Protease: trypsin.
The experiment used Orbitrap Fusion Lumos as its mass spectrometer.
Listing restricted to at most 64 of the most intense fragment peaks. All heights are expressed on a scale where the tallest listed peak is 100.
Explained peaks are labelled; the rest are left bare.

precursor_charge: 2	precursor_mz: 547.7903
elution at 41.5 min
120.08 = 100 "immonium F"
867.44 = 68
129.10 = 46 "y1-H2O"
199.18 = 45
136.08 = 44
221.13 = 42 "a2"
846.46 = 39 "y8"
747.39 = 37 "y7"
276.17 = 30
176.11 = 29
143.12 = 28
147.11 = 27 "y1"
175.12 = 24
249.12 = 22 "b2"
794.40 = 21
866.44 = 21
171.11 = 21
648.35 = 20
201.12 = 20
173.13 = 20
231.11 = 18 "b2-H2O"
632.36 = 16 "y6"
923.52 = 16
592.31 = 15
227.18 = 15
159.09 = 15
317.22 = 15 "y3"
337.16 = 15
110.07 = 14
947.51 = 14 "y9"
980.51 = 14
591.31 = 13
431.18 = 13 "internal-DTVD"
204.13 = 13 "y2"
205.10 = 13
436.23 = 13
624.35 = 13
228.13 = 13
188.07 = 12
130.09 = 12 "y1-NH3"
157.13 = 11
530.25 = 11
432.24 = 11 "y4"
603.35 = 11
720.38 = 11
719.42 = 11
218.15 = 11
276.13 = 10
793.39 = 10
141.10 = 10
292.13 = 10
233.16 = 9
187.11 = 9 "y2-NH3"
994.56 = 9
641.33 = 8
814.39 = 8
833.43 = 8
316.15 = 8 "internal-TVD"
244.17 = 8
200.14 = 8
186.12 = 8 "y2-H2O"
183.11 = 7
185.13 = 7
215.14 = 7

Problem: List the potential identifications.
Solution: FTVDTVDIGK
Estimated probability: 0.99
Runners-up: -

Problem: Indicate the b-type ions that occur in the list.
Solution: b2.

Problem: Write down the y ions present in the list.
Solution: y1, y2, y3, y4, y6, y7, y8 and y9.

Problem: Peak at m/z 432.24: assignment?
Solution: The signal at m/z 432.24 corresponds to y4, namely the last 4 residues (DIGK), charge 1+.

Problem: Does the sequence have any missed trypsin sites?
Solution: It has none.